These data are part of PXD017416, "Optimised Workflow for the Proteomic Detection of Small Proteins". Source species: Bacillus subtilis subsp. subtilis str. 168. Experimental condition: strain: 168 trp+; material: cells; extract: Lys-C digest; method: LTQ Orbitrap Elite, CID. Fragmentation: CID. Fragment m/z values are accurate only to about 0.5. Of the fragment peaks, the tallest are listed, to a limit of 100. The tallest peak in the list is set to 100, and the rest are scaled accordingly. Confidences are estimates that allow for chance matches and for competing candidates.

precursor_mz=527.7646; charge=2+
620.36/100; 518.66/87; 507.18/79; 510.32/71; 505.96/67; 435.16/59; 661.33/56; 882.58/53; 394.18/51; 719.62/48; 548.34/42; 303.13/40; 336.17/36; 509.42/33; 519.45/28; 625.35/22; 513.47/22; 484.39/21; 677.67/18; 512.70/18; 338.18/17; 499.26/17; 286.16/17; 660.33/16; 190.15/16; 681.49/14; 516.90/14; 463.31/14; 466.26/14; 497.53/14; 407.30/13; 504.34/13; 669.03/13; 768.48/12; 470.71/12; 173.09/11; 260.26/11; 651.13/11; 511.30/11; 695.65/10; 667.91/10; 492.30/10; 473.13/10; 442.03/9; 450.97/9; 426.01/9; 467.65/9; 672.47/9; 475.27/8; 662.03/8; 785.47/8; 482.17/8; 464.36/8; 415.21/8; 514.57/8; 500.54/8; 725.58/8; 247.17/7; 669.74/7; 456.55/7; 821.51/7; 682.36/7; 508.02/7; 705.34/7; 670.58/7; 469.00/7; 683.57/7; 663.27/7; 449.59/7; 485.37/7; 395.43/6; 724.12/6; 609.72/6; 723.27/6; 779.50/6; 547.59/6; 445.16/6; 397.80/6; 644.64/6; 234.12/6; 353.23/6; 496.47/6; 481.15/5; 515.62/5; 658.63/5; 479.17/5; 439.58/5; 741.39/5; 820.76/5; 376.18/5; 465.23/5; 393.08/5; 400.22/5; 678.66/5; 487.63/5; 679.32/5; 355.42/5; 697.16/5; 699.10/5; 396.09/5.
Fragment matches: 234.12 = y2 +SK | 394.18 = y3 +C[Carbamidomethyl] | 507.18 = y4 +L | 620.36 = y5 +I | 719.62 = y6 +V | 882.58 = y7 +Y | 442.03 = y7(2+) | 173.09 = b1 +[Carbamyl]-E | 336.17 = b2 +Y | 435.16 = b3 +V | 548.34 = b4 +I | 661.33 = b5 +L | 821.51 = b6 +C[Carbamidomethyl] | 376.18 = y3-18 | 407.30 = a3 | 518.66 = precursor-18(2+) | 508.02 = y4 13C
Assignment: [Carbamyl]-EYVILC[Carbamidomethyl]SK
Match confidence: 90%
Theoretical neutral mass: 1053.5165 Da
Error: -1.7 ppm
Bond coverage: 6 of 7
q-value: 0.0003
From protein: Carboxypeptidase 1 (ypwA, P50848)
Protein's organism: Bacillus subtilis
Measured neutral mass: 1053.515 Da
Stretches of unproven order: S7-K8